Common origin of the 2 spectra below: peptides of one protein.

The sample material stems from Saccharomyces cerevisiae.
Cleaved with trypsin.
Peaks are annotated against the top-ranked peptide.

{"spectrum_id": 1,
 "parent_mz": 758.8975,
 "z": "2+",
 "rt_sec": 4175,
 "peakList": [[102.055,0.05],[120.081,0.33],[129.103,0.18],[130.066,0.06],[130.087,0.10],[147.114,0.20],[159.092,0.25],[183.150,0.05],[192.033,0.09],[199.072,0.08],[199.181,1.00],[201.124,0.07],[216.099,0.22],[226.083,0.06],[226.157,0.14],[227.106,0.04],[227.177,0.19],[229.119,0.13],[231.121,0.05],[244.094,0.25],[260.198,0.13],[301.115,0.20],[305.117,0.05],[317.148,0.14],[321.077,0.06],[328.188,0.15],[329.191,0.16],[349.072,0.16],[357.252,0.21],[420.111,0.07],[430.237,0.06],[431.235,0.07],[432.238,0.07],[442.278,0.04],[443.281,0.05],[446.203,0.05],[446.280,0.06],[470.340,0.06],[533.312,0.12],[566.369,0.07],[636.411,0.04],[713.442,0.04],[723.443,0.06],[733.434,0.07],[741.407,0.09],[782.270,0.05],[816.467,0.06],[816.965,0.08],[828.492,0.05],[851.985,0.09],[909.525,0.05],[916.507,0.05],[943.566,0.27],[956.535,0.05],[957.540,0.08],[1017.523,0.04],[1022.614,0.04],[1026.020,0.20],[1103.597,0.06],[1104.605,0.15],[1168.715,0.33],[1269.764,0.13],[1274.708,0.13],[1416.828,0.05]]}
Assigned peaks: imm F = 120.081; b2 = 244.094; a2 = 216.099; y3 = 357.252; b3 = 301.115; y1 = 147.114; y1-H2O = 129.103; y2 = 260.198; y1-NH3 = 130.087; b2-H2O = 226.083; y4 = 470.340; y9 = 1103.597; imm E = 102.055; y8 = 956.535
Proposed peptide: NEGLFEDEILPIK (prob. 0.99)

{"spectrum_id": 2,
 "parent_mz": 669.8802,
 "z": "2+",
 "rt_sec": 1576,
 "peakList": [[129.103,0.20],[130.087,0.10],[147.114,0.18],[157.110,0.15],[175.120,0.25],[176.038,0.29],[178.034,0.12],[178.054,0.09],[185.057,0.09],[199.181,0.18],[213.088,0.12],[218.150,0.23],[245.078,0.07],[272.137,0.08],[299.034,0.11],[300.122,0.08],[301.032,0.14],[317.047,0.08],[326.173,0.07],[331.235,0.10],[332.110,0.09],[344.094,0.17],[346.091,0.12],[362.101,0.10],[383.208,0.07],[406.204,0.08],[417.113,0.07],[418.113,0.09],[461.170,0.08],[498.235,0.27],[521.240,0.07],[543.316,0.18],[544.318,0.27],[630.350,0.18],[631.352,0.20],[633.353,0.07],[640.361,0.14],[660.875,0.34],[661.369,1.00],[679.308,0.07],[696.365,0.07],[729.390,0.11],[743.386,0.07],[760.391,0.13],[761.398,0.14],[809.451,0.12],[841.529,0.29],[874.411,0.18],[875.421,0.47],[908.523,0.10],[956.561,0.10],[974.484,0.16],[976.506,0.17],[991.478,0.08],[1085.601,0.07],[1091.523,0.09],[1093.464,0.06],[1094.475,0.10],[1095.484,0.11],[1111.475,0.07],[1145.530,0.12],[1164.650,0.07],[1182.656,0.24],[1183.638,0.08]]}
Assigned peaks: parent-NH3++ = 661.369; parent-H2O++ = 660.875; y8 = 841.529; b4 = 498.235; y1 = 175.120; y11 = 1182.656; y1-H2O = 157.110; b7 = 809.451; b8 = 908.523; y9 = 956.561; y2-NH3 = 272.137; b3 = 383.208; y10 = 1085.601; b11 = 1164.650; b6 = 696.365
Proposed peptide: RPEDVVIVAANR (prob. 0.99)

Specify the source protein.
3-ketoacyl-CoA thiolase, peroxisomal (POT1, P27796).

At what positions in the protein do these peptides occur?
RPEDVVIVAANR (32-43), NEGLFEDEILPIK (220-232).

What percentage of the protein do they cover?
6%, that is 25 of 417 residues.